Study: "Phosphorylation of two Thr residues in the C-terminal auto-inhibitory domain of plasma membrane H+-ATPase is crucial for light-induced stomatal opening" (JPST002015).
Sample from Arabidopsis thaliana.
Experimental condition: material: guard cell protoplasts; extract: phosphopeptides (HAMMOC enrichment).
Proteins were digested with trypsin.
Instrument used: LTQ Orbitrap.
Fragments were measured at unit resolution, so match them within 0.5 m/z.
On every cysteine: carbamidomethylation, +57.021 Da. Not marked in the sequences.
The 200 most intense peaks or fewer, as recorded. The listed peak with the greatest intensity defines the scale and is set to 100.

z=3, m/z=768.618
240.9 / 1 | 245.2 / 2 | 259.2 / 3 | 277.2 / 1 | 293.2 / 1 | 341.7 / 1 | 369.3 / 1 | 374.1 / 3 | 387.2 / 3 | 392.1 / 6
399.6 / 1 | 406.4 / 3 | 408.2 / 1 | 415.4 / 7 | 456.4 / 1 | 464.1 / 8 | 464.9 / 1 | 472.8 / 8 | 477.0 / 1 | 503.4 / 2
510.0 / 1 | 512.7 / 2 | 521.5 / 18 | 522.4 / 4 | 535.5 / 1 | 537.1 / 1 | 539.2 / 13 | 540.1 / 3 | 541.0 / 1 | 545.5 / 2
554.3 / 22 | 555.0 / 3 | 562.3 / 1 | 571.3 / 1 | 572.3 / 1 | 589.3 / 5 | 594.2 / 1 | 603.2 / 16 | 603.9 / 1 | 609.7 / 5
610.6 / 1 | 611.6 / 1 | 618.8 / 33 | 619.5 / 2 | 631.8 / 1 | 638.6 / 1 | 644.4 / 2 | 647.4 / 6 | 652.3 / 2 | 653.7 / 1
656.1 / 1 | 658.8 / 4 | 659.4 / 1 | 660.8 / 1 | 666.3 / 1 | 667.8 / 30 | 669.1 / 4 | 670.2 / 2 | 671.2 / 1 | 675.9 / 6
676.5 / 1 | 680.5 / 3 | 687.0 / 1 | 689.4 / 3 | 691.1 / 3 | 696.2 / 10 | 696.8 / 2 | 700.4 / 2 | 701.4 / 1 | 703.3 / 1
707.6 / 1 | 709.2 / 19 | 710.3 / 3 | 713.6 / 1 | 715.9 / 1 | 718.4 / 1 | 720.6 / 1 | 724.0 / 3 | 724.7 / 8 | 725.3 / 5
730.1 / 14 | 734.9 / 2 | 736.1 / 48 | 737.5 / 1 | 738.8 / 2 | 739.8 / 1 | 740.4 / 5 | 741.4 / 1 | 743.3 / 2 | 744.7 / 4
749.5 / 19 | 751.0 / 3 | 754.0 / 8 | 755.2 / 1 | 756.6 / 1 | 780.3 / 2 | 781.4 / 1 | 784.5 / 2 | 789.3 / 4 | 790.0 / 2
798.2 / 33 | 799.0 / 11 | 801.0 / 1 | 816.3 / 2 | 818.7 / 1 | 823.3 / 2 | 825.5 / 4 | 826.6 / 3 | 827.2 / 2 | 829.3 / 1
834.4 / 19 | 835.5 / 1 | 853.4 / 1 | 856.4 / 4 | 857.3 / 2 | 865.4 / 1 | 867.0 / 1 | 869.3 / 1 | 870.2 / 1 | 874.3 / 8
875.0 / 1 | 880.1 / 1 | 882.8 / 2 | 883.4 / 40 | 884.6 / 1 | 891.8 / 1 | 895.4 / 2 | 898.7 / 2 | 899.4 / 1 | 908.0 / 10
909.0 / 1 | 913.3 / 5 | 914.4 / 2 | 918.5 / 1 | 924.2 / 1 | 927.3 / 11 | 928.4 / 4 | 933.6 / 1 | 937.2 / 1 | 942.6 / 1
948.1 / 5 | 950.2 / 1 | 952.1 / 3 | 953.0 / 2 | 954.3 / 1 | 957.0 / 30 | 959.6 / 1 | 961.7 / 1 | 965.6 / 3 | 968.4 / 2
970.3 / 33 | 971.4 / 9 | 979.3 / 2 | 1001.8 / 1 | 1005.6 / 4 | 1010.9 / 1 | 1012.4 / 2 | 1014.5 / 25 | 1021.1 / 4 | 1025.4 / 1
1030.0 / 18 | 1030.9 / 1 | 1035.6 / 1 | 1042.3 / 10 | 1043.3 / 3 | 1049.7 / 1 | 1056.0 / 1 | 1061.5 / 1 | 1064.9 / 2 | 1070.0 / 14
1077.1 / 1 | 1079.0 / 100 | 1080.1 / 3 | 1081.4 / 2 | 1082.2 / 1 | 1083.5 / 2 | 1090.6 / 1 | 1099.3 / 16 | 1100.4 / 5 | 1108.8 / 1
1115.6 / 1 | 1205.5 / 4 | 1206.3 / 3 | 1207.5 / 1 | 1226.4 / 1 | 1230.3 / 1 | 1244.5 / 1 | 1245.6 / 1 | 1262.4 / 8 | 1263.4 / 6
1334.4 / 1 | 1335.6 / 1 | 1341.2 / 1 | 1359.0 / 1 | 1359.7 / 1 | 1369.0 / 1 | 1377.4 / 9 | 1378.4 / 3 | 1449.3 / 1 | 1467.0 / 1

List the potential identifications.
KEES(+79.97)DEEDYEGGFGLFDEE
Confidence in the match: confident

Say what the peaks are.
b18^2+: 1079.0
precursor-H3PO4^3+: 736.1
b15^2+: 883.4
y9: 970.3
b6 or b13^2+: 798.2
b10-H3PO4^2+: 618.8
b10^2+: 667.8
b16^2+: 957.0
b17^2+: 1014.5
b4 or b9-H3PO4^2+: 554.3
b13-H3PO4^2+: 749.5
y6: 709.2
b15-H3PO4^2+: 834.4
b8^2+: 521.5
b18-H3PO4^2+: 1030.0
y10: 1099.3
b9^2+: 603.2
b18-H2O^2+: 1070.0
y4: 539.2
b7: 927.3
b11^2+: 696.2
b8: 1042.3
b16-H3PO4^2+: 908.0
y9 13C: 971.4
y12: 1377.4
b8-H3PO4^2+: 472.8
y11: 1262.4
b12^2+: 724.7
b7-H3PO4^2+: 415.4
y3: 392.1
y11 13C: 1263.4
b12-H3PO4^2+: 675.9
b11-H3PO4^2+: 647.4
y10 13C: 1100.4
y8: 913.3
y7: 856.4
b7 13C: 928.4
b5: 669.1
b9: 1205.5
y2-H2O: 259.2
y6 13C: 710.3
y12 13C: 1378.4
b8 13C: 1043.3
b17-H3PO4^2+: 965.6
y4 13C: 540.1
y3-H2O: 374.1
b3: 387.2
b9 13C: 1206.3
y5: 652.3
b6-H2O: 780.3
b5 13C: 670.2
y8 13C: 914.4
y7 13C: 857.3
b6-H2O 13C: 781.4

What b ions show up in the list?
b3, b5, b7, b8, b9, b10, b11, b12, b15, b16, b17 and b18.

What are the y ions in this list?
y3, y4, y5, y6, y7, y8, y9, y10, y11 and y12.

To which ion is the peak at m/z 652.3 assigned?
The peak at m/z 652.3 is y5: the last 5 residues (LFDEE), charge 1+.